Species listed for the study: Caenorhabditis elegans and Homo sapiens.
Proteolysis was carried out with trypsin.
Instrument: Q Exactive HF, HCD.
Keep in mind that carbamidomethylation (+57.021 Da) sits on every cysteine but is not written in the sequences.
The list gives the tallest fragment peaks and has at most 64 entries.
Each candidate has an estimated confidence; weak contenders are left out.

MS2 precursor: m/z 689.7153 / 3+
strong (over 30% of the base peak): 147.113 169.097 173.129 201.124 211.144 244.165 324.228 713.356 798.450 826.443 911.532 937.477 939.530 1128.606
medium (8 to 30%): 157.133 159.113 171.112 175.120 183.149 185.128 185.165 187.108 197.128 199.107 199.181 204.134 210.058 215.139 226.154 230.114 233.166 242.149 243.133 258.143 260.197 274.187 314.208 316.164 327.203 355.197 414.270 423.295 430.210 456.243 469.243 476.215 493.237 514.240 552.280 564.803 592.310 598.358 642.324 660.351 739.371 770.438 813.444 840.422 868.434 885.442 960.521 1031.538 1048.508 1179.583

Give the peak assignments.
147.113,y_1
244.165,y_2
414.270,y_4
598.358,y_6
813.444,y_8
960.521,y_9
1031.538,y_10
1128.606,y_11
564.803,y_11++
642.324,b_6
713.356,b_7
826.443,b_8
939.530,b_9
226.154,y_2-H2O
242.149,y_5-H2O++
798.450,a_8
911.532,a_9
258.143,SGI internal
316.164,PAF internal
324.228,LLP internal
355.197,PSGI internal
430.210,PAFN internal

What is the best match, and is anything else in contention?
AREVGEALLPAFNTPSGIPK (almost certain)

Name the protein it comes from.
Mannosyl-oligosaccharide 1,2-alpha-mannosidase mans-2 (mans-2, Q18788, Caenorhabditis elegans), residues 251 to 270.

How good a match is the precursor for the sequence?
The computed m/z is 689.7126; the error is therefore +3.9 ppm.

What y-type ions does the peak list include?
y1, y2, y4, y6, y8, y9, y10 and y11.